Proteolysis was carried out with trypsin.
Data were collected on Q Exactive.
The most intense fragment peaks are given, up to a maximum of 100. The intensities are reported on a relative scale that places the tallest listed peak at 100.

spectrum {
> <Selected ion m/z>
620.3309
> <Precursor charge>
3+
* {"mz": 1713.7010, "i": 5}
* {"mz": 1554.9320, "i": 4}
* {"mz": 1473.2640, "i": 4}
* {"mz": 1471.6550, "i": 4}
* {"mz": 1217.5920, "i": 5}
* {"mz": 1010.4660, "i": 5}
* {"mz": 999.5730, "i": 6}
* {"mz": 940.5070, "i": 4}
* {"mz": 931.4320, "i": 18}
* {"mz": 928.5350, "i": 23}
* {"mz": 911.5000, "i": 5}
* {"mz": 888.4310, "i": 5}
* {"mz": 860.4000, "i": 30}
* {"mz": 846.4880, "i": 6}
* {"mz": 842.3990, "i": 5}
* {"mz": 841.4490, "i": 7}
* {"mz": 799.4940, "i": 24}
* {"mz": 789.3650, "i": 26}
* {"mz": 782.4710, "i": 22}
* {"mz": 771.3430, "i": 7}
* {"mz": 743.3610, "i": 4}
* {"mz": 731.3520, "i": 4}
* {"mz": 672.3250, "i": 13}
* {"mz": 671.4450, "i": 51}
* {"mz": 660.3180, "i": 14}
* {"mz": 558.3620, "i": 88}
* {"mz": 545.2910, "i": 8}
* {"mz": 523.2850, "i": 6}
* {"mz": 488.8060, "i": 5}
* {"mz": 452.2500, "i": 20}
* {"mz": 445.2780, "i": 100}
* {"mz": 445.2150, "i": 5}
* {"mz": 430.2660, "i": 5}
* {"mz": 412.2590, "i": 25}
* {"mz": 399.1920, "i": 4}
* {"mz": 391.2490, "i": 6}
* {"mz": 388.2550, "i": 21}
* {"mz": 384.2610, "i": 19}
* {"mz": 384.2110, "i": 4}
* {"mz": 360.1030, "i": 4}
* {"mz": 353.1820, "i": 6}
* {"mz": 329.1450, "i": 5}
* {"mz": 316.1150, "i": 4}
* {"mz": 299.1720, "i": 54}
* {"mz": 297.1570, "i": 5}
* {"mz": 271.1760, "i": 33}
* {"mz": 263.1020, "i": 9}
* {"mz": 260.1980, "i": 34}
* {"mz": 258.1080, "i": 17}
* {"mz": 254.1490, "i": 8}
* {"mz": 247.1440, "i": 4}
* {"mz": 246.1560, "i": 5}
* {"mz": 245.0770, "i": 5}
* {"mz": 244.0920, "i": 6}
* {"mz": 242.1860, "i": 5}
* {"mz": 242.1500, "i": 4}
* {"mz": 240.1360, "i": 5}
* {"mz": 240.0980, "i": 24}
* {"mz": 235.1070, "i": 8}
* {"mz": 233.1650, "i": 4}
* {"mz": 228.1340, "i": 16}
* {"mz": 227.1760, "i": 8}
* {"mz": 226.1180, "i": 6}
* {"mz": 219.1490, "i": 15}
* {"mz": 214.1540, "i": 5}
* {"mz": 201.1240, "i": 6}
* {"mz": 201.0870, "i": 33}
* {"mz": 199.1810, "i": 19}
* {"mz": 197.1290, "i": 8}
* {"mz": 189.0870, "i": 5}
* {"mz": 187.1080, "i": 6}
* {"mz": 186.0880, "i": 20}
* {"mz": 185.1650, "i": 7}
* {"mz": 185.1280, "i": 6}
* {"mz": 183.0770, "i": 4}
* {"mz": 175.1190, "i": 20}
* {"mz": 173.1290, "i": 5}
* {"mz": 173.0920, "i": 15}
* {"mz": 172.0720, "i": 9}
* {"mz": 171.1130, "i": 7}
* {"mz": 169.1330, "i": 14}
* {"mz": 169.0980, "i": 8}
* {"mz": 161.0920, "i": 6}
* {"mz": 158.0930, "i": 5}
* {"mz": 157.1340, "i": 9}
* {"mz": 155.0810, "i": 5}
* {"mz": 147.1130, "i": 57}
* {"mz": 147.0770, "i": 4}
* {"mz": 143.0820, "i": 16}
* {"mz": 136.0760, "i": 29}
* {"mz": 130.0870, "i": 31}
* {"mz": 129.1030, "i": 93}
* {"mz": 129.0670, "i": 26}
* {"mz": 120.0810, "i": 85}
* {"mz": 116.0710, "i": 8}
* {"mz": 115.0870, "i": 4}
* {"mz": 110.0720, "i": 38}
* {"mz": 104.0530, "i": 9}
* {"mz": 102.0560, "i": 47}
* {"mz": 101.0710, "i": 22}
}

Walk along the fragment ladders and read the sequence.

The precursor at m/z 620.3309 with charge 3+ has a neutral mass of 1857.971 Da.

y ladder, read from the C-terminal end, beginning with water plus a proton (19.018):
y1 147.1130: +128.0952 = K
y2 260.1980: +113.0850 = L/I
y? 388.2550: +128.0570 = a mass that would fit Q, or A + G
y? 445.2780: +57.0230 = G
y? 558.3620: +113.0840 = L/I
y? 671.4450: +113.0830 = L/I
y? 799.4940: +128.0490 = Q
y? 928.5350: +129.0410 = E
y? 999.5730: +71.0380 = A
Mass difference, last y ion to MH+: 859.41 = a stretch of undetermined residues

b series | from N-terminus | start H+ (1.007):
b2 189.0870: +188.0797 = a mass that would fit G + M, or S + T
b4 430.2660: +241.1790 = a mass that would fit K + L/I
b5 545.2910: +115.0250 = D
b6 660.3180: +115.0270 = D
b7 789.3650: +129.0470 = E
b8 860.4000: +71.0350 = A
b9 931.4320: +71.0320 = A

Combined: (188.0797 Da)(241.1790 Da)DDEAAEQLLG(128.0570 Da)LK. These steps give only the mass of each gap. L stands for leucine or isoleucine, which have the same mass.

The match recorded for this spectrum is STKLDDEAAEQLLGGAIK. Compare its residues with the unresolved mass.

Gap 188.0797 -> ST (188.080)
Gap 241.1790 -> KL (241.179)
Gap 128.0570 -> GA (128.059)
Calculated mass 1857.968 Da; observed 1857.971 Da.

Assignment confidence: very strong, 99%
Matched peaks: 101.0710 = immonium Q, 102.0560 = immonium E, 115.0870 = internal AA-CO, 129.0670 = internal GA, 129.1030 = y1-H2O, 130.0870 = y1-NH3, 143.0820 = internal AA, 147.1130 = y1, 157.1340 = internal AI-CO, 161.0920 = a2, 171.1130 = internal LG, 173.0920 = internal EA-CO, 183.0770 = internal EA-H2O, 185.1280 = internal AI, 186.0880 = internal GGA, 189.0870 = b2, 199.1810 = internal LL-CO, 201.0870 = internal EA, 214.1540 = internal QL-CO, 227.1760 = internal LL, 228.1340 = internal LGG, 240.0980 = internal EQ-H2O, 242.1500 = internal QL, 242.1860 = y2-H2O, 245.0770 = internal DE, 258.1080 = internal EQ, 260.1980 = y2, 271.1760 = y6-NH3++, 299.1720 = b3-H2O, 316.1150 = internal DEA, 329.1450 = internal AEQ, 360.1030 = internal DDE, 388.2550 = y4, 412.2590 = b4-H2O, 430.2660 = b4, 445.2780 = y5, 545.2910 = b5, 558.3620 = y6, 660.3180 = b6, 671.4450 = y7, 771.3430 = b7-H2O, 782.4710 = y8-NH3, 789.3650 = b7, 799.4940 = y8, 842.3990 = b8-H2O, 860.4000 = b8, 928.5350 = y9, 931.4320 = b9, 999.5730 = y10